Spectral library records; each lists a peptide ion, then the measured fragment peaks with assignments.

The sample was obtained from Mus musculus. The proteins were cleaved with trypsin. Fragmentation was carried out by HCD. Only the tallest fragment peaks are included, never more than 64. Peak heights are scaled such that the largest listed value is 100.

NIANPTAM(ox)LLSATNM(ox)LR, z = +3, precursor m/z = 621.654
120.081 8
131.082 4
138.055 3
141.102 5
155.118 12
171.113 4 int(PT-CO)
175.119 14 y1
181.097 3 int(PT-H2O)
183.113 15
186.087 4 int(AN)
199.108 5 int(PT)
199.181 4
200.140 100 a2
219.080 4 int(AM(ox))
228.134 43 b2
233.132 4 int(M(ox)L-CO)
252.135 3 int(PTA-H2O)
261.127 3 int(M(ox)L)
270.145 3 int(PTA)
282.145 3 b3-NH3
288.203 4 y2
299.171 15 b3
303.979 11
332.674 6
395.697 3 y7-H2O^2
406.192 4
413.214 6 b4
415.198 10
417.181 16 int(PTAM(ox))
435.238 3 y3
485.283 6 y4-CH4SO
530.265 9 int(PTAM(ox)L)
531.224 5
549.282 10 y4
586.332 17 y5-CH4SO
602.261 7
604.297 3
643.350 4 int(PTAM(ox)LL)
644.308 4
650.330 21 y5
657.369 16 y6-CH4SO
665.325 4 b7-NH3
682.353 12 b7
693.874 5 y13-CH4SO^2
715.345 5
716.868 3 y13-H2O^2
717.372 4 y13-H2O^2+i
721.367 22 y6
725.874 6 y13^2
744.401 65 y7-CH4SO
790.389 7 y7-H2O
808.399 75 y7
812.360 6 b8-NH3
829.389 20 b8
857.485 18 y8-CH4SO
878.472 3 b9-CH4SO
903.471 3 y8-H2O
921.484 20 y8
925.447 4 b9-NH3
942.473 10 b9
970.571 6 y9-CH4SO
1034.567 10 y9
1117.607 4 y10-CH4SO
1181.600 4 y10
Confidence in the match: 99%

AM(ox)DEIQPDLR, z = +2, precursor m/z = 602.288
112.051 11
127.087 3
136.059 2
136.062 100
137.059 2
138.055 30
152.057 25
155.082 5 b2-CH4SO
164.057 4
175.119 6 y1
201.124 1
202.053 10
209.671 20
219.080 11 b2
232.083 1
242.150 1
245.077 2
248.078 1
250.094 6
263.070 2
270.109 3 b3-CH4SO
288.203 28 y2
303.978 6
312.049 29
330.060 16
334.107 5 b3
392.112 2 int(M(ox)DE)
399.152 2 b4-CH4SO
403.230 1 y3
435.154 2 a4
445.139 2 b4-H2O
463.149 7 b4
500.282 18 y4
531.292 1
548.237 2 a5
570.289 4 precursor-CH4SO^2
576.233 1 b5
610.331 3 y5-H2O
611.314 3 y5-NH3
615.842 3
628.342 13 y5
633.852 1
741.426 12 y6
846.918 3
852.459 1 y7-H2O
870.469 6 y7
985.495 27 y8
Confidence in the match: 99%